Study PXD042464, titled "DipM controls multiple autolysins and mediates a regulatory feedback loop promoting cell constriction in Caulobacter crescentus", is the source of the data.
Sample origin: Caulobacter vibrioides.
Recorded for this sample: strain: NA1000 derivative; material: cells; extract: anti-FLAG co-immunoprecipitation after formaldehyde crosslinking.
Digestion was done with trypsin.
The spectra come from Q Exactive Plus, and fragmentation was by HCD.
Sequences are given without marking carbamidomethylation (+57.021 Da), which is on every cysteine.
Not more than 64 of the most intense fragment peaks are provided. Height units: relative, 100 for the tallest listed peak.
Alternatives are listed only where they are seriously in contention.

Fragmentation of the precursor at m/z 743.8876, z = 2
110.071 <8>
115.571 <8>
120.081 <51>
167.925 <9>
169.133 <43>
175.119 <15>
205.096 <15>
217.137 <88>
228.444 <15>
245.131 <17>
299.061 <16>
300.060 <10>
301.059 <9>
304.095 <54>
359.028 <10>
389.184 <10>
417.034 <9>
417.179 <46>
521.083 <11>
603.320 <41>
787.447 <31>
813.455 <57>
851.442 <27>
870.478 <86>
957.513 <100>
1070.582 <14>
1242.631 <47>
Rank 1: IMGDLSGPLGGGVSAR, 90%
Formula: C62H107N19O21S; Precursor error: -0.2 ppm; Intensity explained: 68%; Cleavages seen: 7 of 15; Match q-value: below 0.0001; Source protein: TonB-dependent receptor (CCNA_01585, A0A0H3C7T0); Residues: 185-200; Precursor neutral mass: 1485.761 Da; Residues whose order the peaks leave open: I1-M2, G3-D4, P8-L9, G10-A15
Ion assignments: 175.119 y1; 217.137 a2; 245.131 b2; 304.095 MGD internal; 389.184 a4; 417.179 b4; 603.320 y7; 813.455 y9; 870.478 y10; 957.513 y11; 1070.582 y12; 1242.631 y14